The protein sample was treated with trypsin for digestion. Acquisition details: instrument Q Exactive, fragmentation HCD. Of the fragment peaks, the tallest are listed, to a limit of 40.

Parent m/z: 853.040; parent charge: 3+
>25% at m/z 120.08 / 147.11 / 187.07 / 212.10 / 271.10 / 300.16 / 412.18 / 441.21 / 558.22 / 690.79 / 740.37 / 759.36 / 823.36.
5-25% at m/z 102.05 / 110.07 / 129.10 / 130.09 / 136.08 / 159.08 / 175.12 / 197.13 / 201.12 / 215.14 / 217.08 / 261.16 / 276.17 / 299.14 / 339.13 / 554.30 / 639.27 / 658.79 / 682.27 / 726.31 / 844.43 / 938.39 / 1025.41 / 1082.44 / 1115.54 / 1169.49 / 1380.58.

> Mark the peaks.
175.12 is y1 | 276.17 is y2 | 639.27 is y5 | 726.31 is y6 | 823.36 is y7 | 412.18 is y7^2 | 938.39 is y8 | 1025.41 is y9 | 1082.44 is y10 | 1380.58 is y13 | 690.79 is y13^2 | 187.07 is b2 | 300.16 is b3 | 759.36 is y7-CH4SO | 658.79 is y13-CH4SO^2 | 682.27 is y13-NH3^2 | 159.08 is a2 | 197.13 is internal LT-H2O | 212.10 is internal PN | 215.14 is internal LT | 299.14 is internal PNS | 558.22 is internal PNSGSD | 102.05 is Imm-E | 120.08 is Imm-F

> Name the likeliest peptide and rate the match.
- GELLGC(+57.02)FGLTEPNSGSDPSSM(+15.99)ETR [good, 90%]

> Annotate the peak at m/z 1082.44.
The peak at m/z 1082.44 is y10: the last 10 residues (GSDPSSMETR), charge 1+.

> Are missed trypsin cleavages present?
None.

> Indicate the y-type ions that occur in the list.
y1, y2, y5, y6, y7, y8, y9, y10 and y13.

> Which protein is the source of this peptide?
Glutaryl-CoA dehydrogenase, mitochondrial (GCDH, Q92947, Homo sapiens), residues 171 to 194.